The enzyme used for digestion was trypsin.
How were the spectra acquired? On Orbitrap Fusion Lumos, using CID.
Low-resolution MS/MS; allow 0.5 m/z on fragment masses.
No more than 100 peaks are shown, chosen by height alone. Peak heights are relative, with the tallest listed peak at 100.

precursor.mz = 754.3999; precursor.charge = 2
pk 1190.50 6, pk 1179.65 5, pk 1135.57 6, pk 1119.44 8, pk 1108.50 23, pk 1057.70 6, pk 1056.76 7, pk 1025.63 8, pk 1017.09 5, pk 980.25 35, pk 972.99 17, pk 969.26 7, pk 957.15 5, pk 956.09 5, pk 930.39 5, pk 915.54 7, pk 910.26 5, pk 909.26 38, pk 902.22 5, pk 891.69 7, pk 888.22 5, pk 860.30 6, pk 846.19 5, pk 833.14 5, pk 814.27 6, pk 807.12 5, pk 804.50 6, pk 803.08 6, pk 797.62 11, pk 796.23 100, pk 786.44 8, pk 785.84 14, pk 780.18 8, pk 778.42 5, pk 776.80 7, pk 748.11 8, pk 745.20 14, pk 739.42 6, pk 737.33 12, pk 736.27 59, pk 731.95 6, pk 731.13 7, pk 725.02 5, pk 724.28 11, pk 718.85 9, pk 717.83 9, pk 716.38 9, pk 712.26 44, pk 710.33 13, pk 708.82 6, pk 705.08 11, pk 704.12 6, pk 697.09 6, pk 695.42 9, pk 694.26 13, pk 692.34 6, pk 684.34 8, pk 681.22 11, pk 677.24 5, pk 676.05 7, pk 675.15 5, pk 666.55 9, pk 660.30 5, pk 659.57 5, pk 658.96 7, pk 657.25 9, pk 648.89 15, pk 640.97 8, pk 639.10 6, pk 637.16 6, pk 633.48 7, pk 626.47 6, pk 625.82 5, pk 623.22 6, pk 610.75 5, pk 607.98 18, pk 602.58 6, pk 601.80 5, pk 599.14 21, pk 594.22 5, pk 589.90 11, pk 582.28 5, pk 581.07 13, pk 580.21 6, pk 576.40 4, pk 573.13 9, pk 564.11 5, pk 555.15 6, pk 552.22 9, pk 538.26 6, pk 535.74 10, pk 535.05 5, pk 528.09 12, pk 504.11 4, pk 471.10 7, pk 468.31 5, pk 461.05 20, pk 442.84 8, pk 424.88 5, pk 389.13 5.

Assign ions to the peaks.
389.13 -> y4, 552.22 -> y5 +Y, 796.23 -> y7 +PF, 909.26 -> y8 +L, 980.25 -> y9 +A, 1108.50 -> y10 +Q, 528.09 -> b6, 599.14 -> b7 +A, 712.26 -> b8 +L, 1119.44 -> b11 +PFY, 1190.50 -> b12 +A, 535.05 -> y5-17, 681.22 -> y6-18, 581.07 -> b7-18, 694.26 -> b8-18, 745.20 -> prec-18^2, 910.26 -> y8 13C

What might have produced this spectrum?
* AGISAQALPFYAGNK (0.99)

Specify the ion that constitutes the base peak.
It is y7 at m/z 796.23: the last 7 residues (PFYAGNK), charge 1+.

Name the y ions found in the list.
y4, y5, y7, y8, y9 and y10.

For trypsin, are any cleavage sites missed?
None present.